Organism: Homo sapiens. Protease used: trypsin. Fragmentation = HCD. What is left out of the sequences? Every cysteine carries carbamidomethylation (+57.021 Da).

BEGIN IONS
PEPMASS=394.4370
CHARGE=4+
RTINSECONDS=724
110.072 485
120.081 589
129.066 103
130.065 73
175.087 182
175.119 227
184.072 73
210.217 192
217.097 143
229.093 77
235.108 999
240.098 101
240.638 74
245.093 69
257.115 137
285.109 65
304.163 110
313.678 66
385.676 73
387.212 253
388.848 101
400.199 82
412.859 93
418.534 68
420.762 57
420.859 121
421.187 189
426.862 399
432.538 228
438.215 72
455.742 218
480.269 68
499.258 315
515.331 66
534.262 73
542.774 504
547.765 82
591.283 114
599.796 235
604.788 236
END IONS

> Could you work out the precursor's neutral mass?
1573.719 Da = 4 × (m/z − 1.00728).

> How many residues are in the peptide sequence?
Its length is 13 residues.

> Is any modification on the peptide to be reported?
Nope.

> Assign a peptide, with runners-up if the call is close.
DFNNSSHFSAHRR
Confidence in the match: firm, 99%
Not ruled out: -

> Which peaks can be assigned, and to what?
175.12 (y1), 313.68 (y5²⁺), 387.21 (y6²⁺), 455.74 (y7²⁺), 304.16 (y7³⁺), 499.26 (y8²⁺), 542.77 (y9²⁺), 599.80 (y10²⁺), 400.20 (y10³⁺), 438.22 (y11³⁺), 534.26 (y9-NH3²⁺), 591.28 (y10-NH3²⁺), 245.09 (b2-H2O), 235.11 (a2), 229.09 (internal NN), 110.07 (immonium H), 120.08 (immonium F)

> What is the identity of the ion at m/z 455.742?
Peak m/z 455.742 -> y7²⁺: the last 7 residues (HFSAHRR), charge 2+.

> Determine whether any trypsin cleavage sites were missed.
The enzyme failed to cut after R12, giving a count of 1.